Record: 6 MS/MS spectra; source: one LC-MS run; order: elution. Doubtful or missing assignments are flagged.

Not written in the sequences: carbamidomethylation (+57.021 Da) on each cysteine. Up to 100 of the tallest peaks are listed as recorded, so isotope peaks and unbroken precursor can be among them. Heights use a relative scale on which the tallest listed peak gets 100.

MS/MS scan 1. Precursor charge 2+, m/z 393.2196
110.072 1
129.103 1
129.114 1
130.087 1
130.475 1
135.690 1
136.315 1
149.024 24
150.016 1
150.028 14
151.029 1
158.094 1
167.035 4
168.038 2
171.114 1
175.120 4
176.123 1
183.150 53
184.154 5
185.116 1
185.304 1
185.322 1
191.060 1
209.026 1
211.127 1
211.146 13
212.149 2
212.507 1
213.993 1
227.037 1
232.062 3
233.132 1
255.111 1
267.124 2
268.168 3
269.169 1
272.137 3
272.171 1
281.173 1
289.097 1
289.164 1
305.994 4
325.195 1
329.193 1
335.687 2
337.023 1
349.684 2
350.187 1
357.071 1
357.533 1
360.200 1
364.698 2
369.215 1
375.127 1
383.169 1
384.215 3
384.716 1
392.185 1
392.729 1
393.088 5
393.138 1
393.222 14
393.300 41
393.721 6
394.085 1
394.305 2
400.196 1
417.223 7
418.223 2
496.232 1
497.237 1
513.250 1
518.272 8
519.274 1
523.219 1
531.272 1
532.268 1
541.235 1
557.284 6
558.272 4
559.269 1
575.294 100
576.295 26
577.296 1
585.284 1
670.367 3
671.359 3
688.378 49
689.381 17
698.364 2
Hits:
#1 PLGTGANR - 0.99
Labelled peaks: 175.120 (y1 +R), 289.164 (y2 +N), 360.200 (y3 +A), 417.223 (y4 +G), 518.272 (y5 +T), 575.294 (y6 +G), 688.378 (y7 +L), 211.146 (b2 +PL), 268.168 (b3 +G), 369.215 (b4 +T), 158.094 (y1-NH3), 272.137 (y2-NH3), 400.196 (y4-NH3), 557.284 (y6-H2O), 558.272 (y6-NH3), 670.367 (y7-H2O), 335.687 (y7-H2O++), 183.150 (a2), 384.215 (precursor-H2O++), 393.222 (precursor++), 171.114 (internal LG), 129.114 (imm R), 176.123 (y1 isotope), 184.154 (a2 isotope), 212.149 (b2 isotope), 269.169 (b3 isotope), 384.716 (precursor-H2O++ isotope), 393.721 (precursor++ isotope), 418.223 (y4 isotope), 519.274 (y5 isotope), 576.295 (y6 isotope), 577.296 (y6 2nd isotope), 689.381 (y7 isotope)

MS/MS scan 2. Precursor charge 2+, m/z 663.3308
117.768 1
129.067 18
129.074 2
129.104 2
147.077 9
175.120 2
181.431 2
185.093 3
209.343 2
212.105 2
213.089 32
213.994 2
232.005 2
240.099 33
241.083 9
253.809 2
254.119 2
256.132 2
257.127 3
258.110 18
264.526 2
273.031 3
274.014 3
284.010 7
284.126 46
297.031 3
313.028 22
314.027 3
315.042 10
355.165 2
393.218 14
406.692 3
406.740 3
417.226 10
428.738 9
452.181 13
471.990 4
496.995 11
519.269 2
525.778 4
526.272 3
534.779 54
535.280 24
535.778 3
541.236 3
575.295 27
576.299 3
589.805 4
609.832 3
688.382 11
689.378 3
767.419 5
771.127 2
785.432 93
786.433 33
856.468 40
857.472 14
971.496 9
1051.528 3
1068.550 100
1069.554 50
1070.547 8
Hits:
#1 Q(+0.98)QPDAPLGTGANR - 0.55
#2 QQ(+0.98)PDAPLGTGANR - 0.40
Labelled peaks under the best match: 175.120 (y1 +R), 417.226 (y4 +GAN), 575.295 (y6 +GT), 688.382 (y7 +L), 785.432 (y8 +P), 393.218 (y8++), 856.468 (y9 +A), 428.738 (y9++), 971.496 (y10 +D), 1068.550 (y11 +P), 534.779 (y11++), 258.110 (b2 +Q(+0.98)Q), 355.165 (b3 +P), 541.236 (b5 +DA), 767.419 (y8-H2O), 1051.528 (y11-NH3), 525.778 (y11-H2O++), 526.272 (y11-NH3++), 589.805 (y12-H2O++), 240.099 (b2-H2O), 241.083 (b2-NH3), 452.181 (b4-H2O), 129.067 (internal GA), 185.093 (internal PD-CO), 213.089 (internal PD), 284.126 (internal PDA), 535.280 (y11++ isotope), 535.778 (y11++ 2nd isotope), 576.299 (y6 isotope), 786.433 (y8 isotope), 857.472 (y9 isotope), 1069.554 (y11 isotope)

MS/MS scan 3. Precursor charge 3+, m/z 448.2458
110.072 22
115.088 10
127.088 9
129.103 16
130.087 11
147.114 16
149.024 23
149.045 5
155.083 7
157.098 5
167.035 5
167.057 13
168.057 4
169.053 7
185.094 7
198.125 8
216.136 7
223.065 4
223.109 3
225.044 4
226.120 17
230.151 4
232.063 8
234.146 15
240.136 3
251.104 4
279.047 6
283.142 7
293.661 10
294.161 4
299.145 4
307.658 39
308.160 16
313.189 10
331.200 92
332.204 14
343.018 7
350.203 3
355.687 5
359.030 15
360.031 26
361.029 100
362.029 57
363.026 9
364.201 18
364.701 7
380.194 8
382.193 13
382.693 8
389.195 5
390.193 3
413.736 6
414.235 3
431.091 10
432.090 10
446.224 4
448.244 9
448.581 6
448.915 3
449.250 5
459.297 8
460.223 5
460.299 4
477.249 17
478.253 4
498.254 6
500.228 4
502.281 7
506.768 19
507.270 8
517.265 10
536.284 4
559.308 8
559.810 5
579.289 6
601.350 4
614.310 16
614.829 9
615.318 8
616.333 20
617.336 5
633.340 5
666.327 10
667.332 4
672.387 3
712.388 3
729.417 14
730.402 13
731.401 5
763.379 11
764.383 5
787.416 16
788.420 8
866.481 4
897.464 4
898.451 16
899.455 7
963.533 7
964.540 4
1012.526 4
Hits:
#1 PQGPPHLVADPSK - 0.99
Labelled peaks: 147.114 (y1 +K), 234.146 (y2 +S), 331.200 (y3 +P), 446.224 (y4 +D), 517.265 (y5 +A), 616.333 (y6 +V), 729.417 (y7 +L), 866.481 (y8 +H), 963.533 (y9 +P), 559.308 (y11++ +GP), 226.120 (b2 +PQ), 283.142 (b3 +G), 380.194 (b4 +P), 477.249 (b5 +P), 614.310 (b6 +H), 307.658 (b6++), 364.201 (b7++ +L), 413.736 (b8++ +V), 1012.526 (b10 +AD), 506.768 (b10++), 129.103 (y1-H2O), 130.087 (y1-NH3), 216.136 (y2-H2O), 313.189 (y3-H2O), 157.098 (y3-H2O++), 712.388 (y7-NH3), 614.829 (y12-NH3++), 460.223 (b5-NH3), 299.145 (b6-NH3++), 355.687 (b7-NH3++), 498.254 (b10-NH3++), 198.125 (a2), 449.250 (a5), 448.244 (precursor+++), 127.088 (internal GP-CO), 155.083 (internal GP), 185.094 (internal PS), 389.195 (internal GPPH), 633.340 (internal PHLVAD), 110.072 (imm H), 308.160 (b6++ isotope), 332.204 (y3 isotope), 364.701 (b7++ isotope), 414.235 (b8++ isotope), 448.581 (precursor+++ isotope), 448.915 (precursor+++ 2nd isotope), 478.253 (b5 isotope), 507.270 (b10++ isotope), 559.810 (y11++ isotope), 615.318 (b6 isotope), 617.336 (y6 isotope), 964.540 (y9 isotope)

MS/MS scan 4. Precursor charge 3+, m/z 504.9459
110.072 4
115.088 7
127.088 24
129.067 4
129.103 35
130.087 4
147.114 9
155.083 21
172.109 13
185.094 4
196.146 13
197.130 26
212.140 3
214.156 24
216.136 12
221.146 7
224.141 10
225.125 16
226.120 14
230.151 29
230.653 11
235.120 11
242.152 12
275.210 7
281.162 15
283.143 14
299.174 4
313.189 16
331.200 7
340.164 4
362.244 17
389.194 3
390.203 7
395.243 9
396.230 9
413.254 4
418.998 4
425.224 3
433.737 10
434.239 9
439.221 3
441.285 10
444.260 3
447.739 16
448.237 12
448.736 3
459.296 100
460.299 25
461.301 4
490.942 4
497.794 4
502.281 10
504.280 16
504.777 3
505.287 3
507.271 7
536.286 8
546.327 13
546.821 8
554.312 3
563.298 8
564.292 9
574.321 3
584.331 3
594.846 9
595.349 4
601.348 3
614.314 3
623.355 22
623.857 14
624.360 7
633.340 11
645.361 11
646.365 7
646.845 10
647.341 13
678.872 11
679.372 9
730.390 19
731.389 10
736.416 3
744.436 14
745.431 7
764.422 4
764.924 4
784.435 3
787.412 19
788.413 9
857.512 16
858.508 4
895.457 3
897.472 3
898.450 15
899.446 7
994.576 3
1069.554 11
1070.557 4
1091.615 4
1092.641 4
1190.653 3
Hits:
#1 (+42.01)-PQGPPHLVADPSKK - 0.99
Labelled peaks: 147.114 (y1 +K), 275.210 (y2 +K), 362.244 (y3 +S), 459.296 (y4 +P), 230.151 (y4++), 574.321 (y5 +D), 645.361 (y6 +A), 744.436 (y7 +V), 857.512 (y8 +L), 994.576 (y9 +H), 497.794 (y9++), 1091.615 (y10 +P), 546.327 (y10++), 594.846 (y11++ +P), 623.355 (y12++ +G), 129.103 (y1-H2O), 130.087 (y1-NH3), 441.285 (y4-H2O), 221.146 (y4-H2O++), 678.872 (y13-NH3++), 283.143 (internal QGP), 313.189 (internal PSK), 389.194 (internal GPPH), 633.340 (internal PHLVAD), 110.072 (imm H), 230.653 (y4++ isotope), 460.299 (y4 isotope), 461.301 (y4 2nd isotope), 595.349 (y11++ isotope), 623.857 (y12++ isotope), 624.360 (y12++ 2nd isotope), 646.365 (y6 isotope), 679.372 (y13-NH3++ isotope), 858.508 (y8 isotope)

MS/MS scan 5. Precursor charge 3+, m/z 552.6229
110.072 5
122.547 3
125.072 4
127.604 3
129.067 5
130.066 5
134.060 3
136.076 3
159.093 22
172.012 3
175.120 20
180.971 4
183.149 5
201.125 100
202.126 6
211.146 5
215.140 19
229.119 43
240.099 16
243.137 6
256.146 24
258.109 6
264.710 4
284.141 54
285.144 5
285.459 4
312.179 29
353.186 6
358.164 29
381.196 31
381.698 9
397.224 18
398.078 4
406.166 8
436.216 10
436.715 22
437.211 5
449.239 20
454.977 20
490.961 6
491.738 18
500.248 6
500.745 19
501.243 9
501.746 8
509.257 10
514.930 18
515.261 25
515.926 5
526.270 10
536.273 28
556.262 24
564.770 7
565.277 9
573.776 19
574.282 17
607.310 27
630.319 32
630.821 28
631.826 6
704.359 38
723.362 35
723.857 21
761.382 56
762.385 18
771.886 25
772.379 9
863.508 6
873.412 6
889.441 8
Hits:
#1 LPWLEQQGPASHHR - 0.99
Labelled peaks: 175.120 (y1 +R), 312.179 (y2 +H), 449.239 (y3 +H), 536.273 (y4 +S), 607.310 (y5 +A), 704.359 (y6 +P), 761.382 (y7 +G), 381.196 (y7++), 889.441 (y8 +Q), 509.257 (y9++ +Q), 573.776 (y10++ +E), 630.319 (y11++ +L), 723.362 (y12++ +W), 771.886 (y13++ +P), 514.930 (y13+++), 211.146 (b2 +LP), 397.224 (b3 +W), 436.216 (y8-H2O++), 436.715 (y8-NH3++), 500.248 (y9-H2O++), 500.745 (y9-NH3++), 564.770 (y10-H2O++), 183.149 (a2), 215.140 (internal LE-CO), 240.099 (internal EQ-H2O), 243.137 (internal LE), 256.146 (internal PW-CO), 258.109 (internal EQ), 284.141 (internal PW), 526.270 (internal PWLE), 110.072 (imm H), 159.093 (imm W), 285.144 (internal PW isotope), 381.698 (y7++ isotope), 501.243 (y9-NH3++ isotope), 501.746 (y9-NH3++ 2nd isotope), 515.261 (y13+++ isotope), 565.277 (y10-H2O++ isotope), 574.282 (y10++ isotope), 630.821 (y11++ isotope), 723.857 (y12++ isotope), 762.385 (y7 isotope)

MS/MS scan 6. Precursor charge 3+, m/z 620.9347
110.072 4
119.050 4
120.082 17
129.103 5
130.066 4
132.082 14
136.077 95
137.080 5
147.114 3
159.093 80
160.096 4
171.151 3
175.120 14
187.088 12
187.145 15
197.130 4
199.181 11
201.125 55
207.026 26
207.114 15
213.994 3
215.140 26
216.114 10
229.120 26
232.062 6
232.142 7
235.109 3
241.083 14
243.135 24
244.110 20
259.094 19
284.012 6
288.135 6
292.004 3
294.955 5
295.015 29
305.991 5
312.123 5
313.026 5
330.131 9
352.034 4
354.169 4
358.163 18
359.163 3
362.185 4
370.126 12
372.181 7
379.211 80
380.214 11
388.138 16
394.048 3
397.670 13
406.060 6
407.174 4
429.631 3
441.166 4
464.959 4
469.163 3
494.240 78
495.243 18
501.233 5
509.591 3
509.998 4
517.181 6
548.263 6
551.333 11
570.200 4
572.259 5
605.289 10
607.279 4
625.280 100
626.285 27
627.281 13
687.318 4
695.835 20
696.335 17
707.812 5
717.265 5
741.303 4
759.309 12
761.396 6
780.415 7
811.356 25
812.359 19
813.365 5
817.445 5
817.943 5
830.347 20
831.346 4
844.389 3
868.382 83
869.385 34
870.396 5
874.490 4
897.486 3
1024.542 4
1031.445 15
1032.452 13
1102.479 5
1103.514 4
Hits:
#1 LEEEEEAYGWMDFGR - 0.99
Labelled peaks: 175.120 (y1 +R), 232.142 (y2 +G), 379.211 (y3 +F), 494.240 (y4 +D), 625.280 (y5 +M), 811.356 (y6 +W), 868.382 (y7 +G), 1031.445 (y8 +Y), 1102.479 (y9 +A), 243.135 (b2 +LE), 372.181 (b3 +E), 759.309 (b6 +EEE), 830.347 (b7 +A), 362.185 (y3-NH3), 397.670 (y6-NH3++), 354.169 (b3-H2O), 741.303 (b6-H2O), 215.140 (a2), 207.114 (internal AY-CO), 216.114 (internal GW-CO), 235.109 (internal AY), 241.083 (internal EE-H2O), 244.110 (internal GW), 259.094 (internal EE), 312.123 (internal EEA-H2O), 330.131 (internal EEA), 370.126 (internal EEE-H2O), 388.138 (internal EEE), 407.174 (internal YGW), 517.181 (internal EEEE), 120.082 (imm F), 136.077 (imm Y), 159.093 (imm W), 137.080 (imm Y isotope), 160.096 (imm W isotope), 380.214 (y3 isotope), 495.243 (y4 isotope), 626.285 (y5 isotope), 812.359 (y6 isotope), 813.365 (y6 2nd isotope), 831.346 (b7 isotope), 869.385 (y7 isotope), 870.396 (y7 2nd isotope), 1032.452 (y8 isotope)

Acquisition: The biological source of the sample is Homo sapiens. Fragmentation used: HCD.